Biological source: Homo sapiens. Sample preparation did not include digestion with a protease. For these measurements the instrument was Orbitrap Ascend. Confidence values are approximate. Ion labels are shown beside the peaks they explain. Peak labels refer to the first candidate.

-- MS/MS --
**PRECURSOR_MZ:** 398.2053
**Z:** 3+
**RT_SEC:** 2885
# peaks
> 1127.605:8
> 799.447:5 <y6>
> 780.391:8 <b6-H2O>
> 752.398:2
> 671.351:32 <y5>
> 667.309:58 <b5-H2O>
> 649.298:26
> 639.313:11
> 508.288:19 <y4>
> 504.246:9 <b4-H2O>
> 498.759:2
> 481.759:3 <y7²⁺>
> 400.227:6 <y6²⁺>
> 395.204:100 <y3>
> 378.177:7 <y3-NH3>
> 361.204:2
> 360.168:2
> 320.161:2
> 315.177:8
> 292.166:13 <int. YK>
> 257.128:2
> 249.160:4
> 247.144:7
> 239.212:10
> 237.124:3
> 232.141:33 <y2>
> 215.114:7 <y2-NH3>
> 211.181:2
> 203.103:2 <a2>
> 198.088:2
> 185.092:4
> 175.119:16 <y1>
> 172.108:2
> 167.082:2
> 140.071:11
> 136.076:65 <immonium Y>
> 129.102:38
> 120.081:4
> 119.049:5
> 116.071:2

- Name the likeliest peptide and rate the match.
  #1 ETYKYLYGR (confidence 99%)

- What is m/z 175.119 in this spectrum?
  m/z 175.119 is assigned as y1, that is, the last residue (R), charge 1+.

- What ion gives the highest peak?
  It is y3 at m/z 395.204: the last 3 residues (YGR), charge 1+.

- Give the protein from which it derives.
  Ras suppressor protein 1 (RSU1, Q15404), residues 240 to 248.

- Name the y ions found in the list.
  y1, y2, y3, y4, y5, y6 and y7.